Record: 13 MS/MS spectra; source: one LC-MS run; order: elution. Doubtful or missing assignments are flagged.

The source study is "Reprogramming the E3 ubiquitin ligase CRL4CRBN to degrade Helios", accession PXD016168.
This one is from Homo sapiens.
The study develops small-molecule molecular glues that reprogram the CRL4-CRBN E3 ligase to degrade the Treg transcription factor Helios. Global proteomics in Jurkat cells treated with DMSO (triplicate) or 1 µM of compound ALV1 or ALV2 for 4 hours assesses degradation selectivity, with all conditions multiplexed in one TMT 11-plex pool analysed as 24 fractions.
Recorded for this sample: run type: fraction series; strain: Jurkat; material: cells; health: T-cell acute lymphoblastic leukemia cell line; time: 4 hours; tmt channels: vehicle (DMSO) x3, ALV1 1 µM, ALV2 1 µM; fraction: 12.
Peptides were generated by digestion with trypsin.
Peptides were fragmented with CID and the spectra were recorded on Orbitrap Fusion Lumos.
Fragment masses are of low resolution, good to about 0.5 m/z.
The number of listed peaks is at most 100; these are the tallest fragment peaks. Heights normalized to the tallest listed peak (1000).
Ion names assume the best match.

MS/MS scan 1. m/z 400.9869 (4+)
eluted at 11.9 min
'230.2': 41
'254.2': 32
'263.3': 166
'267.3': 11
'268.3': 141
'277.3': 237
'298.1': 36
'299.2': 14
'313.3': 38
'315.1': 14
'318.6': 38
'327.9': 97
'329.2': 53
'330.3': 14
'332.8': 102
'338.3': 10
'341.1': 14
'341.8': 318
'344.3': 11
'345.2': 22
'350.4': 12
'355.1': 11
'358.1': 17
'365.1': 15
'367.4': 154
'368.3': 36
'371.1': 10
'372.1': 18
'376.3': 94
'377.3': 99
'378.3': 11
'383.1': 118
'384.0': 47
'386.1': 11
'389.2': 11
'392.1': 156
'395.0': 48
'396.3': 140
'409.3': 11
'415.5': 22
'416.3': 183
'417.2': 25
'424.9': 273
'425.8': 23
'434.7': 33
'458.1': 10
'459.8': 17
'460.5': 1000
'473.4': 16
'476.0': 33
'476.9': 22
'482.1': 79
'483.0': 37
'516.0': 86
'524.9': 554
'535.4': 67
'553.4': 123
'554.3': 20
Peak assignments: 376.3 = y1 +K[TMT6plex]; 367.4 = y2^2 +K[TMT6plex]; 424.9 = y3^2 +D; 460.5 = y4^2 +A; 524.9 = y5^2 +E; 416.3 = b2 +[TMT6plex]-AD; 553.4 = b3 +H; 277.3 = b3^2; 341.8 = b4^2 +E; 377.3 = b5^2 +A; 332.8 = b4-18^2; 417.2 = b2+i; 554.3 = b3+i
Best candidate: [TMT6plex]-ADHEADK[TMT6plex]K[TMT6plex], 98%
Precursor error: -0.3 ppm; Matched intensity: 63%; Organism: Homo sapiens

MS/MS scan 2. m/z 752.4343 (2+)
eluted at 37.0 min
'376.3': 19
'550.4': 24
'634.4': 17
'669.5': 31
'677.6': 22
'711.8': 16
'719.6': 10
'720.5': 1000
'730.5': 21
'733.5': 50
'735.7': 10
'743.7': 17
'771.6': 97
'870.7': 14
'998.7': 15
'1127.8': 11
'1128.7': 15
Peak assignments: 376.3 = y1 +K[TMT6plex]; 771.6 = y5; 634.4 = b3 +[TMT6plex]-M[Oxidation]EQ; 733.5 = b4 +V; 1128.7 = b8
Best candidate: [TMT6plex]-M[Oxidation]EQVPAQVK[TMT6plex], 90%
Precursor error: +0.5 ppm; Matched intensity: 14%; Organism: Homo sapiens

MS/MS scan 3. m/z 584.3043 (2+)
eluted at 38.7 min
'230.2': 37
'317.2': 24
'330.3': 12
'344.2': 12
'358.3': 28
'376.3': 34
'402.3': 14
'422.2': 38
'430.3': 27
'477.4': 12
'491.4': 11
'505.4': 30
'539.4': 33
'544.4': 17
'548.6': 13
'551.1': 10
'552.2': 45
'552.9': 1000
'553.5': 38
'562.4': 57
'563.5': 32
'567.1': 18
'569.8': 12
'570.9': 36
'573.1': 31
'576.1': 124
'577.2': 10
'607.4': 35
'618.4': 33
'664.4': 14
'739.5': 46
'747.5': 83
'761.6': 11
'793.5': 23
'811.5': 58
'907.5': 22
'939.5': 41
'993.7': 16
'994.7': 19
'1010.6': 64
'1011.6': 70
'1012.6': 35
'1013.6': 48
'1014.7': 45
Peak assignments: 376.3 = y3 +SNR; 358.3 = y3-18
Best candidate: [TMT6plex]-M[Oxidation]NTLSSNR, 70%

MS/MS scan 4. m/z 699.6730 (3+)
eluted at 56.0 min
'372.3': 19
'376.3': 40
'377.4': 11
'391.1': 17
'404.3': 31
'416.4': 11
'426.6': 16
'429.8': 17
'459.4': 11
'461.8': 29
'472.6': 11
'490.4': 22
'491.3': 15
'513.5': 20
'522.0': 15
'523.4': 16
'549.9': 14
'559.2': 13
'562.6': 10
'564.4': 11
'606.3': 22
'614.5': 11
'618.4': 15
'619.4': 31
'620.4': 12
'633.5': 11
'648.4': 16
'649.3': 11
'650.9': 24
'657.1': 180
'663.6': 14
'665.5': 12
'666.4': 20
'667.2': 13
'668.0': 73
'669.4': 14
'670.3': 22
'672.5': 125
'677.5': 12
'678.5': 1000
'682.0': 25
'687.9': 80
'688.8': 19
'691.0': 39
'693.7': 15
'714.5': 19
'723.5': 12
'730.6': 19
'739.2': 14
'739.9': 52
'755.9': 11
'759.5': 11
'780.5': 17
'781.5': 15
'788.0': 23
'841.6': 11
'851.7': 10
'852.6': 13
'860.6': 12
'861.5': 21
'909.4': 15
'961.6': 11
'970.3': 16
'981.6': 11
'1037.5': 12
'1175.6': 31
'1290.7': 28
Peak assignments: 376.3 = y1 +K[TMT6plex]; 670.3 = y3 +M[Oxidation]M[Oxidation]; 404.3 = y4^2 +H; 461.8 = y5^2 +D; 619.4 = y8^2 +TVD; 1175.6 = b9; 1290.7 = b10 +D; 788.0 = b12^2 +HM[Oxidation]; 861.5 = b13^2 +M[Oxidation]; 377.4 = y1+i
Best candidate: [TMT6plex]-DVMEGVTVDDHM[Oxidation]M[Oxidation]K[TMT6plex], 90%
Precursor error: -1.1 ppm; Matched intensity: 10%; Organism: Homo sapiens

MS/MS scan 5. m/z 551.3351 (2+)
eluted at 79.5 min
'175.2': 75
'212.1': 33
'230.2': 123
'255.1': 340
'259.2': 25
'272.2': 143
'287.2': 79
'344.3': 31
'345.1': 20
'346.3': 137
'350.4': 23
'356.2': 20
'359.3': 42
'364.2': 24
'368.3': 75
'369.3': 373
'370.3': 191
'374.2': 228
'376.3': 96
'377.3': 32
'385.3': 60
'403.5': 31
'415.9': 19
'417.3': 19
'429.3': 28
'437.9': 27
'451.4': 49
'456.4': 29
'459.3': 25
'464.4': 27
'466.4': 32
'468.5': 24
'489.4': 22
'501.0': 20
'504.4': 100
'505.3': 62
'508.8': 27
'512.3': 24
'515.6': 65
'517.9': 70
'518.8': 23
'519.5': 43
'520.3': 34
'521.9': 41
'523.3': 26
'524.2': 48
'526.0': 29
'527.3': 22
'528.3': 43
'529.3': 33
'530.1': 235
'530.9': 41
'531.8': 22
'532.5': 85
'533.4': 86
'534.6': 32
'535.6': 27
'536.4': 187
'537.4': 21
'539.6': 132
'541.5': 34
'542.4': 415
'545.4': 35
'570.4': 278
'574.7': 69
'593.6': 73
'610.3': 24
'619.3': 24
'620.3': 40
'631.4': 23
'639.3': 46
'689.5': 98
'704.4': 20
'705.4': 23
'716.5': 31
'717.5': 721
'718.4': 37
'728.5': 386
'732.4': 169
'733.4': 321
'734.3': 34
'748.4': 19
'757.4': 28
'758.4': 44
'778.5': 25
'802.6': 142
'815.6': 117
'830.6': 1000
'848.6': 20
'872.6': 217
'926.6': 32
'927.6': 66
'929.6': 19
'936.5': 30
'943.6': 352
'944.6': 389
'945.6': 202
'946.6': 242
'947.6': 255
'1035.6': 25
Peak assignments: 175.2 = y1 +R; 272.2 = y2 +P; 385.3 = y3 +L; 532.5 = y4 +F; 631.4 = y5 +V; 728.5 = y6 +P; 815.6 = y7 +S; 287.2 = b1 +[TMT6plex]-G; 374.2 = b2 +S; 570.4 = b4 +PV; 717.5 = b5 +F; 830.6 = b6 +L; 927.6 = b7 +P; 368.3 = y3-17; 259.2 = a1; 346.3 = a2; 689.5 = a5; 802.6 = a6; 542.4 = p-18^2; 718.4 = b5+i
Best candidate: [TMT6plex]-GSPVFLPR, 99%
Precursor error: +1.0 ppm; Matched intensity: 41%; Organism: Homo sapiens

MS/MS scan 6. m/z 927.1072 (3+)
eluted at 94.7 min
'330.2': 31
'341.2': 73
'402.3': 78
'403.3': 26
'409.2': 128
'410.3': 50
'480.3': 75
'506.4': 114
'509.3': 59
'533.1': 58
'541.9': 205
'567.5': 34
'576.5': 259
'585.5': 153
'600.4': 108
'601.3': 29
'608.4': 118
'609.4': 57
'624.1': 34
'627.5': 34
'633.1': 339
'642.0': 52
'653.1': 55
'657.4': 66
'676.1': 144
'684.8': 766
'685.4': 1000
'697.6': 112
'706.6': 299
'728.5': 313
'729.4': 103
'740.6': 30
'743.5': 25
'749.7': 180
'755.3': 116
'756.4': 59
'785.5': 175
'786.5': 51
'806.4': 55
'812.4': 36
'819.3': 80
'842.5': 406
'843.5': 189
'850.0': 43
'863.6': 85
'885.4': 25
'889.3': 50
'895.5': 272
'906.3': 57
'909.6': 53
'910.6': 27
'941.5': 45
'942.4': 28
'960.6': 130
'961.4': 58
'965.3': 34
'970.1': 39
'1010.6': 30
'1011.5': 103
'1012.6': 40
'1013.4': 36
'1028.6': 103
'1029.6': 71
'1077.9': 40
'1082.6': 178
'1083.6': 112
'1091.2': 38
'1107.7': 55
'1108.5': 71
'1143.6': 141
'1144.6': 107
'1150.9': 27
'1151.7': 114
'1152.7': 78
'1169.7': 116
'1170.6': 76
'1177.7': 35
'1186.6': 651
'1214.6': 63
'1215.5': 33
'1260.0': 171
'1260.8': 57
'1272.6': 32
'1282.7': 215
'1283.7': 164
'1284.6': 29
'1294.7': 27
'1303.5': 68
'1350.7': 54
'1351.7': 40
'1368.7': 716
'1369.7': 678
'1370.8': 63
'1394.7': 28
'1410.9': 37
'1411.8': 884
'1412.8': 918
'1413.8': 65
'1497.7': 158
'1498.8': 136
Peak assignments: 409.2 = y3 +FSR; 480.3 = y4 +A; 608.4 = y5 +Q; 842.5 = y7 +SM[Oxidation]; 941.5 = y8 +V; 1028.6 = y9 +S; 1143.6 = y10 +D; 1214.6 = y11 +A; 1368.7 = y13 +PG; 684.8 = y13^2; 1497.7 = y14 +E; 749.7 = y14^2; 402.3 = b2 +[TMT6plex]-GD; 600.4 = b4 +PT; 657.4 = b5 +G; 728.5 = b6 +A; 785.5 = b7 +G; 1011.5 = b9 +PE; 1082.6 = b10 +A; 541.9 = b10^2; 1169.7 = b11 +S; 585.5 = b11^2; 1282.7 = b12 +L; 1411.8 = b13 +E; 706.6 = b13^2; 819.3 = b16^2 +PGA; 1260.0 = b24^2; 1010.6 = y9-18; 1350.7 = y13-18; 676.1 = y13-18^2; 1151.7 = b11-18; 697.6 = b13-18^2; 960.6 = b19-18^2; 755.3 = y6 or b14^2; 403.3 = b2+i; 410.3 = y3+i; 601.3 = b4+i; 609.4 = y5+i; 729.4 = b6+i; 786.5 = b7+i; 843.5 = y7+i; 942.4 = y8+i; 1012.6 = b9+i; 1029.6 = y9+i; 1083.6 = b10+i; 1144.6 = y10+i; 1152.7 = b11-18+i; 1170.6 = b11+i; 1215.5 = y11+i; 1283.7 = b12+i; 1369.7 = y13+i; 1412.8 = b13+i; 1498.8 = y14+i
Best candidate: [TMT6plex]-GDPTGAGPEASLEPGADSVSM[Oxidation]QAFSR, 99%
Precursor error: +1.0 ppm; Matched intensity: 68%; Organism: Homo sapiens

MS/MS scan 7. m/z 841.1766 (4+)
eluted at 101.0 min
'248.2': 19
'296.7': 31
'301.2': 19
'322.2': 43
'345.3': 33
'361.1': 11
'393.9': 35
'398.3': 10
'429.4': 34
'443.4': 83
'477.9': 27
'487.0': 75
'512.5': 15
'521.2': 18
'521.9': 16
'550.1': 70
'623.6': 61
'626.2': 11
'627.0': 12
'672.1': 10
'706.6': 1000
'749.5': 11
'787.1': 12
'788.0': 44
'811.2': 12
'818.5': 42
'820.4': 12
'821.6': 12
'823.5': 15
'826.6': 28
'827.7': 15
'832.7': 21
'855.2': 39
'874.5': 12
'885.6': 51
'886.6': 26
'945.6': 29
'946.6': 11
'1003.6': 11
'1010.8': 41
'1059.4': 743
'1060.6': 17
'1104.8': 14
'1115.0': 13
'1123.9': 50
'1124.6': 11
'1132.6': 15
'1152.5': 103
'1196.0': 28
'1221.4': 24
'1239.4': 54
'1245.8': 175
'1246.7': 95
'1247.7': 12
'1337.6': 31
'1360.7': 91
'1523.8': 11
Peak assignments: 855.2 = y15^2; 1010.8 = y18^2 +PTL; 1059.4 = y19^2 +P; 706.6 = y19^3; 1123.9 = y20^2 +E; 1152.5 = y21^2 +G; 1196.0 = y22^2 +S; 1239.4 = y23^2 +S; 1337.6 = y25^2 +PV; 345.3 = b5^2; 393.9 = b6^2 +P; 885.6 = b7 +V; 443.4 = b7^2; 487.0 = b8^2 +S; 1245.8 = b11 +SGE; 623.6 = b11^2; 818.5 = b15-18^2; 886.6 = b7+i; 1246.7 = b11+i
Best candidate: [TMT6plex]-APPPPPVSSGEPPTLGENPDGLSQEQLEHR, 90%
Precursor error: -0.5 ppm; Matched intensity: 78%; Organism: Homo sapiens

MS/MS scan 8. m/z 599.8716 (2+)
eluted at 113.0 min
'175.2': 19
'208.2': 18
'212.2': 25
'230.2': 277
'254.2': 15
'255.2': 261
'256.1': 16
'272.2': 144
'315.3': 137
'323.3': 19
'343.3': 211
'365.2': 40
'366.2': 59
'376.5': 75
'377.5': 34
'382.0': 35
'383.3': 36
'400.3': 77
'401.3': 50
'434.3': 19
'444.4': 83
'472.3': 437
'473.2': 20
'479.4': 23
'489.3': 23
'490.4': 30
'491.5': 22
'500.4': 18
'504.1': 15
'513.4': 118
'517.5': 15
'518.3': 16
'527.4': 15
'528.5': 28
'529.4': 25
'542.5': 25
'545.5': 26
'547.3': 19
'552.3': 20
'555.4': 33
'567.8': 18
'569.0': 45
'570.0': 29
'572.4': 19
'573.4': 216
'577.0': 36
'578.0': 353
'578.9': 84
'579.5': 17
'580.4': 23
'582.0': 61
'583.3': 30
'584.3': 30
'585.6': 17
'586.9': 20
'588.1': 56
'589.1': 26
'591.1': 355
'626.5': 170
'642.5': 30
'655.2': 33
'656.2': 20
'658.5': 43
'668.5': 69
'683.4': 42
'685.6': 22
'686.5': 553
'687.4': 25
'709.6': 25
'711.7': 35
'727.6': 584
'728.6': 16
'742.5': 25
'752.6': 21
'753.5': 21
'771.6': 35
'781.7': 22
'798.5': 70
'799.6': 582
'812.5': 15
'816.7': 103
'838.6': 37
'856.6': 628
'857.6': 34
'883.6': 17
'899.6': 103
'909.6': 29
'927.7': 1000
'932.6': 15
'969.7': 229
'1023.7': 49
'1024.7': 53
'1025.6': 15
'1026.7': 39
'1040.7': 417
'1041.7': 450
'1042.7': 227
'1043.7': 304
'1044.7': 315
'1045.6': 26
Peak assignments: 175.2 = y1 +R; 272.2 = y2 +P; 400.3 = y3 +Q; 513.4 = y4 +L; 626.5 = y5 +L; 727.6 = y6 +T; 856.6 = y7 +E; 343.3 = b1 +[TMT6plex]-L; 472.3 = b2 +E; 573.4 = b3 +T; 686.5 = b4 +L; 799.6 = b5 +L; 927.7 = b6 +Q; 1024.7 = b7 +P; 255.2 = y2-17; 383.3 = y3-17; 709.6 = y6-18; 838.6 = y7-18; 555.4 = b3-18; 668.5 = b4-18; 781.7 = b5-18; 909.6 = b6-18; 315.3 = a1; 444.4 = a2; 545.5 = a3; 658.5 = a4; 771.6 = a5; 899.6 = a6; 591.1 = p-18^2; 473.2 = b2+i; 687.4 = b4+i; 728.6 = y6+i; 857.6 = y7+i; 1025.6 = b7+i
Best candidate: [TMT6plex]-LETLLQPR, 99%
Precursor error: +0.2 ppm; Matched intensity: 59%; Organism: Homo sapiens

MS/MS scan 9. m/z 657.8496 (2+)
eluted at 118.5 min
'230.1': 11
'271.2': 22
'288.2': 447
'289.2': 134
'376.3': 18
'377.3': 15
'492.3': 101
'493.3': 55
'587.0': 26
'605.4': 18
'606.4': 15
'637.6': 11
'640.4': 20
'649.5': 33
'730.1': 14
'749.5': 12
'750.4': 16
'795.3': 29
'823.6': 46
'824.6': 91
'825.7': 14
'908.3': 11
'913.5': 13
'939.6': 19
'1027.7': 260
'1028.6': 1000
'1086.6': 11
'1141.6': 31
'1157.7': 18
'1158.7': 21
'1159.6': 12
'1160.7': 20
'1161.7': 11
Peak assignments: 288.2 = y2 +IR; 823.6 = y7; 492.3 = b2 +[TMT6plex]-FD; 605.4 = b3 +L; 749.5 = b5 +GS; 1027.7 = b7 +YD; 271.2 = y2-17
Best candidate: [TMT6plex]-FDLGSYDIR, 95%
Precursor error: +2.1 ppm; Matched intensity: 35%; Organism: Homo sapiens

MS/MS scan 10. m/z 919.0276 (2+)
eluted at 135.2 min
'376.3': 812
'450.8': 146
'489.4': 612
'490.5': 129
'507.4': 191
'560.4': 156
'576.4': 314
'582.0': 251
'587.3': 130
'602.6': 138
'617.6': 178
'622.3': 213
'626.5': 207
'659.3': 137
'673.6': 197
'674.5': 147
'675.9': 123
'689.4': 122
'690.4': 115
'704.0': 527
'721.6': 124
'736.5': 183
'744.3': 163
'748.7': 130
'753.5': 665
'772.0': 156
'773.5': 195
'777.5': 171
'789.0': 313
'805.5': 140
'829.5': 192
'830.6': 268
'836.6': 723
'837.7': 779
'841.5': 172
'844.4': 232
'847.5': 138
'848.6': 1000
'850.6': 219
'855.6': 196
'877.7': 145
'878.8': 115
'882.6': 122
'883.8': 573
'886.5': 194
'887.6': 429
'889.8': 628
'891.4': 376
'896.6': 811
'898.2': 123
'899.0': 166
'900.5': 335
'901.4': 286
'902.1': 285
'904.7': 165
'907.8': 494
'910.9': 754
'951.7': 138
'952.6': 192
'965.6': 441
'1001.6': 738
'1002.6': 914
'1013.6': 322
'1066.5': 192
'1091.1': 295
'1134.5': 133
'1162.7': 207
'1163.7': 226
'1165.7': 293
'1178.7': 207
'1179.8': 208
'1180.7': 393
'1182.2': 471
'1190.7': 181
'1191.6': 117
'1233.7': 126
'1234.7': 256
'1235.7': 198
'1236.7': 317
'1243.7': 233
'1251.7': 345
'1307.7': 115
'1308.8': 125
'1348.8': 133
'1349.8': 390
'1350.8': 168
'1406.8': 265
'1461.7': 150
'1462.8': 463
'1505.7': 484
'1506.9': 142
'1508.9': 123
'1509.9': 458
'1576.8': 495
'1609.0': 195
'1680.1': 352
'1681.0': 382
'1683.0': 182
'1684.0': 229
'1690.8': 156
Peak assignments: 376.3 = y1 +K[TMT6plex]; 489.4 = y2 +L; 602.6 = y3 +I; 673.6 = y4 +A; 836.6 = y5 +Y; 951.7 = y6 +D; 1178.7 = y8 +NL; 1307.7 = y9 +E; 1508.9 = y11 +SN; 659.3 = b4; 773.5 = b5 +N; 886.5 = b6 +L; 1001.6 = b7 +D; 1348.8 = b10 +YAI; 1461.7 = b11 +L; 490.5 = y2+i
Best candidate: [TMT6plex]-VSNENLDYAILK[TMT6plex], 90%
Precursor error: +0.4 ppm; Matched intensity: 16%; Organism: Homo sapiens

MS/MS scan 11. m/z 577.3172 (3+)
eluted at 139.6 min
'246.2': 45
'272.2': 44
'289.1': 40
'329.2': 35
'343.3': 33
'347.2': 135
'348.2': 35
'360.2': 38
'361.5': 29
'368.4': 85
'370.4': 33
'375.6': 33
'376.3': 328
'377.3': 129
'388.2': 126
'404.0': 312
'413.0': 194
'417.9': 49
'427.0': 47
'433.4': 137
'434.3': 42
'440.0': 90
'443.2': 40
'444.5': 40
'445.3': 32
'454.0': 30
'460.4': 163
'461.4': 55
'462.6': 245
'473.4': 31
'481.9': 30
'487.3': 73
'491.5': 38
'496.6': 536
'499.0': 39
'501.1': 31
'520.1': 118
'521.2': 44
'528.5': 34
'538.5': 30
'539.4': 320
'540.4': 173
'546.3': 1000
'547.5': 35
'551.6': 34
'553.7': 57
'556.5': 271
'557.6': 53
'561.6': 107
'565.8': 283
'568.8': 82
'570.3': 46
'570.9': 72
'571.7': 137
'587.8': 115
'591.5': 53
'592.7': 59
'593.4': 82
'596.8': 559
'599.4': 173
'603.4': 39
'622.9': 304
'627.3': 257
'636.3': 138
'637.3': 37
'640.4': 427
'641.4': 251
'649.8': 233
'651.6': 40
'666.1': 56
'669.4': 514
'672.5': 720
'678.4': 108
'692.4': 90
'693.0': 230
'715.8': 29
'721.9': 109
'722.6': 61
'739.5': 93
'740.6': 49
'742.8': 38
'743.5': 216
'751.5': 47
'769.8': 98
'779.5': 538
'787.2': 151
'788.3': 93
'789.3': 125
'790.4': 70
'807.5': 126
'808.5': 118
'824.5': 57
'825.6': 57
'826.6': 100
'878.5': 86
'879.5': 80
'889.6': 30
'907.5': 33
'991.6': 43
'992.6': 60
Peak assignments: 246.2 = y2 +AR; 347.2 = y3 +T; 460.4 = y4 +L; 692.4 = y6 +TM; 807.5 = y7 +D; 404.0 = y7^2; 343.3 = b1 +[TMT6plex]-I; 824.5 = b6; 462.6 = b7^2 +V; 520.1 = b8^2 +D; 461.4 = y4+i
Best candidate: [TMT6plex]-IPPESAVDTMLTAR, 90%
Precursor error: +0.8 ppm; Matched intensity: 10%; Organism: Homo sapiens

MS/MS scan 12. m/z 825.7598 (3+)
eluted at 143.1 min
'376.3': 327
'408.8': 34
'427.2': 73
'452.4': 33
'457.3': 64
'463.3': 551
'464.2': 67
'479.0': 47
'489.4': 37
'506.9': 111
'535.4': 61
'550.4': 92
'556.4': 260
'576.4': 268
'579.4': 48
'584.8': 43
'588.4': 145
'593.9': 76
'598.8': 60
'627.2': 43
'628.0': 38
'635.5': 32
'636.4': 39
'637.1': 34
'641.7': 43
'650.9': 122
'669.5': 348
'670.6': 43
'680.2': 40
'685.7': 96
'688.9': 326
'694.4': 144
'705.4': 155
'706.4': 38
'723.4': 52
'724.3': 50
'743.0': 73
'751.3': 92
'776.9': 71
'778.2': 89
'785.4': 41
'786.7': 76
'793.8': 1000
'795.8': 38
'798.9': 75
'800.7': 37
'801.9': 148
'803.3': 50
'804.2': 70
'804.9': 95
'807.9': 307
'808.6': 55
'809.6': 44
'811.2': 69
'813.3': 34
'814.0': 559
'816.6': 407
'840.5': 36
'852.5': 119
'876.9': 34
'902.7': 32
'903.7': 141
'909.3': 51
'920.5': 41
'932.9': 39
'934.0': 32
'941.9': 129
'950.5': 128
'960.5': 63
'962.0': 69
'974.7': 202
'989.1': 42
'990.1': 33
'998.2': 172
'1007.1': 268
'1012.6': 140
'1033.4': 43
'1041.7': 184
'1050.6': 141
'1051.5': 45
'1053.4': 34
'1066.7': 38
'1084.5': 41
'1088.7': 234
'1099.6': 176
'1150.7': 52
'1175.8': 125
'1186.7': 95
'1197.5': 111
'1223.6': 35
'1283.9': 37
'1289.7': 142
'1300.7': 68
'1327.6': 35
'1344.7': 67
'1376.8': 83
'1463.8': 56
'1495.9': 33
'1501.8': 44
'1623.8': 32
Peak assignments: 376.3 = y1 +K[TMT6plex]; 463.3 = y2 +S; 576.4 = y3 +L; 705.4 = y4 +E; 852.5 = y5 +M[Oxidation]; 1012.6 = y6 +C[Carbamidomethyl]; 506.9 = y6^2; 1099.6 = y7 +S; 550.4 = y7^2; 1186.7 = y8 +S; 593.9 = y8^2; 1300.7 = y9 +N; 650.9 = y9^2; 694.4 = y10^2 +S; 1501.8 = y11 +N; 751.3 = y11^2; 960.5 = y15^2; 1066.7 = y17^2 +LV; 457.3 = b3 +[TMT6plex]-GGL; 556.4 = b4 +V; 669.5 = b5 +L; 816.6 = b6 +F; 974.7 = b8 +SA; 1088.7 = b9 +N; 1175.8 = b10 +S; 588.4 = b10^2; 1289.7 = b11 +N; 1376.8 = b12 +S; 688.9 = b12^2; 1463.8 = b13 +S; 1623.8 = b14 +C[Carbamidomethyl]; 950.5 = b16^2 +M[Oxidation]E; 1007.1 = b17^2 +L; 1050.6 = b18^2 +S; 723.4 = b13-18^2; 998.2 = b17-18^2; 1041.7 = b18-18^2; 903.7 = b7 or y14^2; 941.9 = b16-18^2 or b16-17^2; 464.2 = y2+i; 670.6 = b5+i; 706.4 = y4+i
Best candidate: [TMT6plex]-GGLVLFSANSNSSC[Carbamidomethyl]M[Oxidation]ELSK[TMT6plex], 99%
Precursor error: +1.0 ppm; Matched intensity: 58%; Organism: Homo sapiens

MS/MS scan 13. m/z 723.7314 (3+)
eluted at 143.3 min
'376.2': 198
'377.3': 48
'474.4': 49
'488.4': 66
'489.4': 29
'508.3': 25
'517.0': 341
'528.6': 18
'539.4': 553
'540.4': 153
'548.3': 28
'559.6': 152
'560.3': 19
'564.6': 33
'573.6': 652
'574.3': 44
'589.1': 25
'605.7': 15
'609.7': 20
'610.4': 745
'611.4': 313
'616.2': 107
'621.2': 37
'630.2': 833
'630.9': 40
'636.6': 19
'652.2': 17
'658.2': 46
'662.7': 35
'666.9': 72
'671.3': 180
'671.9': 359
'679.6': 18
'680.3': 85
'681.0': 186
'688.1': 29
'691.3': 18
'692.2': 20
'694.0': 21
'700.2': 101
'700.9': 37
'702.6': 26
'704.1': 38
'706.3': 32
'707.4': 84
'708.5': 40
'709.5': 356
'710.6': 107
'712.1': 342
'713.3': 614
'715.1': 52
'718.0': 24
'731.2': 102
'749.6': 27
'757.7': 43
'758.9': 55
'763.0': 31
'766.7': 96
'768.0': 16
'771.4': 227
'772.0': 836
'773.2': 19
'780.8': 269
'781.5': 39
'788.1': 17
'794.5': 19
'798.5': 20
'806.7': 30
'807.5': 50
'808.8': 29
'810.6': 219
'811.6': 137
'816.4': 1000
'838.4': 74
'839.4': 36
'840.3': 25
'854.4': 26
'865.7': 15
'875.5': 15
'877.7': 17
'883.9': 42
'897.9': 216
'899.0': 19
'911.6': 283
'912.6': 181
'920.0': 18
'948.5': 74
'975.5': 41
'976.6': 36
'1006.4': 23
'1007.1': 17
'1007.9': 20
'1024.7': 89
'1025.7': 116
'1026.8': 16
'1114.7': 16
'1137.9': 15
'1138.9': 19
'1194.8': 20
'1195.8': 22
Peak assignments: 376.2 = y1 +K[TMT6plex]; 539.4 = y2 +Y; 610.4 = y3 +A; 709.5 = y4 +V; 810.6 = y5 +T; 911.6 = y6 +T; 1024.7 = y7 +L; 1194.8 = y9 +GL; 838.4 = b5; 975.5 = b6 +H; 517.0 = b7^2 +G; 573.6 = b8^2 +L; 630.2 = b9^2 +L; 680.3 = b10^2 +T; 731.2 = b11^2 +T; 780.8 = b12^2 +V; 816.4 = b13^2 +A; 897.9 = b14^2 +Y; 771.4 = b12-18^2; 377.3 = y1+i; 540.4 = y2+i; 611.4 = y3+i; 710.6 = y4+i; 811.6 = y5+i; 839.4 = b5+i; 912.6 = y6+i
Best candidate: [TMT6plex]-C[Carbamidomethyl]VFSDHGLLTTVAYK[TMT6plex], 99%
Precursor error: +0.8 ppm; Matched intensity: 59%